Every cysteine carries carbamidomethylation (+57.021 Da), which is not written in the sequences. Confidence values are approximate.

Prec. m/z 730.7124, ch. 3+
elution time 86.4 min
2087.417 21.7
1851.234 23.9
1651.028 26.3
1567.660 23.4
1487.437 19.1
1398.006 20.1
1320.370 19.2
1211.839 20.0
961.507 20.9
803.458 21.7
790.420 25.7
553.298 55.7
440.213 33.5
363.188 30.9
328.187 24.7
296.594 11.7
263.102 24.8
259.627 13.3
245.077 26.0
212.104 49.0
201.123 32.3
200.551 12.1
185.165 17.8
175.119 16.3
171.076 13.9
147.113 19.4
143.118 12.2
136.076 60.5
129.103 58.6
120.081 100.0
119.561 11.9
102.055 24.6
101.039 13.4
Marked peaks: 147.113 y1 +K | 363.188 y3 +SE | 803.458 y7 | 961.507 y9 +SA | 212.104 b2 +NP | 440.213 b4 +DI | 553.298 b5 +L | 129.103 y1-H2O | 328.187 int LDV | 102.055 imm E | 120.081 imm F
Top candidate: NPDILIFDEATSALDVISEK
Chance of being right: 0.90
PTMs: none
Matched intensity: 49%
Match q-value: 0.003
Order not fixed by the main ion series: N1-P2, D3-I4, I6-T11, S12-A13, L14-I17, S18-E19

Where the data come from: The sample: material: cell pellet. Proteolysis: trypsin. Instrument used: Q Exactive.